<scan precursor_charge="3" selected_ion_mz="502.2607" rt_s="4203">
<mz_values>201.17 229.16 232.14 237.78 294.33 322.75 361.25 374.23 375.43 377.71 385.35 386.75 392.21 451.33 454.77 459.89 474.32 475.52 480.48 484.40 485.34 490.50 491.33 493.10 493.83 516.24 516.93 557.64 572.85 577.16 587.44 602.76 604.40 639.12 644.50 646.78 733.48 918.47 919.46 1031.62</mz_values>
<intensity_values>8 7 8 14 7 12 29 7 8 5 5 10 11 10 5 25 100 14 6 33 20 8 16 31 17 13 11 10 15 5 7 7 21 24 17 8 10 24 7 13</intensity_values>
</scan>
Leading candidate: DLM(diox)VLEQGIIEGR 0.90
Chemical formula: C63H109N17O23S; Calculated mass: 1503.7603 Da; Intensity explained: 71%; Bonds covered: 10 of 12; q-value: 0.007
Assigned peaks: 232.14 [y(2)], 361.25 [y(3)], 474.32 [y(4)], 237.78 [y(4) 2+], 587.44 [y(5)], 294.33 [y(5) 2+], 644.50 [y(6)], 322.75 [y(6) 2+], 386.75 [y(7) 2+], 451.33 [y(8) 2+], 557.64 [y(10) 2+], 639.12 [y(11) 2+], 229.16 [b(2)], 392.21 [b(3)], 491.33 [b(4)], 604.40 [b(5)], 733.48 [b(6)], 918.47 [b(8)], 459.89 [b(8) 2+], 1031.62 [b(9)], 516.24 [b(9) 2+], 572.85 [b(10) 2+], 377.71 [y(7)-H2O 2+], 374.23 [b(3)-H2O], 201.17 [a(2)], 919.46 [b(8) isotope]

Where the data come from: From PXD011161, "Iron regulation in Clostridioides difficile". The specimen is from Clostridioides difficile 050-P50-2011. Experimental condition: material: cells (cytoplasmic proteome); genotype: wild type; treatment: high iron; dose: 15 µM iron; time: exponential growth phase; medium: Clostridium difficile minimal medium (CDMM). The peptides result from digestion with trypsin. How were the spectra acquired? On LTQ Orbitrap Elite, using CID. Expect fragment mass errors of up to 0.5 m/z.